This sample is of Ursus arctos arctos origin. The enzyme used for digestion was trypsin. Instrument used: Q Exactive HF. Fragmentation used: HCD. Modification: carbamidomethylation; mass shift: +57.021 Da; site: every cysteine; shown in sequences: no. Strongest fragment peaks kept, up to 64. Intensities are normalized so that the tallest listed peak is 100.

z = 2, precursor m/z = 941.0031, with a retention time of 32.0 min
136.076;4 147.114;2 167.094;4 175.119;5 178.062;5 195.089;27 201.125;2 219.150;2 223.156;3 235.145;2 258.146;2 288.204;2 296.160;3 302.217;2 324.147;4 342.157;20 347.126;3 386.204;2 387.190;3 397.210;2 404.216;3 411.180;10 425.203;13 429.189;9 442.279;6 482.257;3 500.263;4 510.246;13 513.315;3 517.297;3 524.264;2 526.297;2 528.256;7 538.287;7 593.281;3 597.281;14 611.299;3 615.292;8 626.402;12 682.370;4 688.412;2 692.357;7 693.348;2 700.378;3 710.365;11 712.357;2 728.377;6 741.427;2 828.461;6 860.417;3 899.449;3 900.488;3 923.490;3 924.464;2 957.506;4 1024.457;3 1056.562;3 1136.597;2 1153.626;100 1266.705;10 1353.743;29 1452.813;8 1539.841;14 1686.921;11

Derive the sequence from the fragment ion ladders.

The 2+ precursor at m/z 941.0031 corresponds to a neutral mass of 1879.992 Da.

y ions read from the C-terminal end; the starting point is water plus a proton (19.018):
y1 175.119: +156.101 = R
y(n) 442.279: +267.160 = an unassigned stretch
y(n) 513.315: +71.036 = A
y(n) 626.402: +113.087 = L/I
y(n) 741.427: +115.025 = D
y(n) 828.461: +87.034 = S
y(n) 957.506: +129.045 = E
y(n) 1056.562: +99.056 = V
y(n) 1153.626: +97.064 = P
y(n) 1266.705: +113.079 = L/I
y(n) 1353.743: +87.038 = S
y(n) 1452.813: +99.070 = V
y(n) 1539.841: +87.028 = S
y(n) 1686.921: +147.080 = F
Beyond the last y ion, up to the whole peptide (MH+): 194.08 = a gap that fits G + H (order open)

Reading from the N-terminal end, the b series starts at a proton (1.007):
b2 195.089: +194.082 = a gap that fits G + H (order open)
b3 342.157: +147.068 = F
b4 429.189: +87.032 = S
b5 528.256: +99.067 = V
b6 615.292: +87.036 = S
b7 728.377: +113.085 = L/I

The steps fix <gap 194.082>FSVSLPVESDLA<gap 267.160>R, where a mass stands for residues that they leave open. Any L could be I.

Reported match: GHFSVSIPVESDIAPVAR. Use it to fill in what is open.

194.082 Da is GH, whose residues add up to 194.080.
267.160 Da is PVA, whose residues add up to 267.158.
Total: 1879.979 Da calculated, 1879.992 Da from the precursor.

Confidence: secure
Fragment assignments:
ion	m/z
a(2)	167.094
y(1)	175.119
b(2)	195.089
int SI	201.125
b(3)-H2O	324.147
b(3)	342.157
int SDIA	387.190
int DIAP	397.210
b(4)-H2O	411.180
b(4)	429.189
y(4)	442.279
a(5)	500.263
b(5)-H2O	510.246
y(5)	513.315
b(5)	528.256
b(6)-H2O	597.281
b(6)	615.292
y(6)	626.402
a(7)	700.378
b(7)-H2O	710.365
b(7)	728.377
y(7)	741.427
y(8)	828.461
y(9)	957.506
y(10)	1056.562
y(11)-NH3	1136.597
y(11)	1153.626
y(12)	1266.705
y(13)	1353.743
y(14)	1452.813
y(15)	1539.841
y(16)	1686.921